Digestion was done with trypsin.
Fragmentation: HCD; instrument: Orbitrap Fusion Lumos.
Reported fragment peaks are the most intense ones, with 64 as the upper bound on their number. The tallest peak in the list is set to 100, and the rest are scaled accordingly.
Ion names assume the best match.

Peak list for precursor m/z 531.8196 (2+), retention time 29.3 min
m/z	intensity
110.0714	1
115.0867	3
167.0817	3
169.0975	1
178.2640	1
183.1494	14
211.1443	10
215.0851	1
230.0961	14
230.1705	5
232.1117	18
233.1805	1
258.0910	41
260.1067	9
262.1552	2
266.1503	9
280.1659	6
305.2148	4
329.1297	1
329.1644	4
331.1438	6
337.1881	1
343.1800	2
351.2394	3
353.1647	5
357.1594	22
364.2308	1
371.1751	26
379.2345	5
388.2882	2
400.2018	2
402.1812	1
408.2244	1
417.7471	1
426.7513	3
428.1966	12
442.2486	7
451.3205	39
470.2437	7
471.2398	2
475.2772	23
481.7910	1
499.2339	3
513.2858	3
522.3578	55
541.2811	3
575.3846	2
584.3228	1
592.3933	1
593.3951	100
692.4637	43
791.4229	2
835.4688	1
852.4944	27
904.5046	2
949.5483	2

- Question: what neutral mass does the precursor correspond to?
  The m/z less the proton mass (1.00728), all multiplied by 2, is 1061.625 Da.

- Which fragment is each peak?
  451.3205: y1 +K[+304.2071]; 522.3578: y2 +A; 593.3951: y3 +A; 692.4637: y4 +V; 852.4944: y5 +C[+57.0215]; 426.7513: y5++; 949.5483: y6 +P; 475.2772: y6++; 211.1443: b2 +LP; 371.1751: b3 +C[+57.0215]; 470.2437: b4 +V; 541.2811: b5 +A; 575.3846: y3-H2O; 835.4688: y5-NH3; 353.1647: b3-H2O; 183.1494: a2; 343.1800: a3; 442.2486: a4; 513.2858: a5; 230.0961: int. PC[+57.0215]-CO; 232.1117: int. C[+57.0215]V-CO; 258.0910: int. PC[+57.0215]; 260.1067: int. C[+57.0215]V; 331.1438: int. C[+57.0215]VA; 357.1594: int. PC[+57.0215]V; 402.1812: int. C[+57.0215]VAA; 428.1966: int. PC[+57.0215]VA; 499.2339: int. PC[+57.0215]VAA; 305.2148: cleaved tag

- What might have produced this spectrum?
  LPC[+57.0215]VAAK[+304.2071] 99%

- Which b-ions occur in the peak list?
  b2, b3, b4 and b5.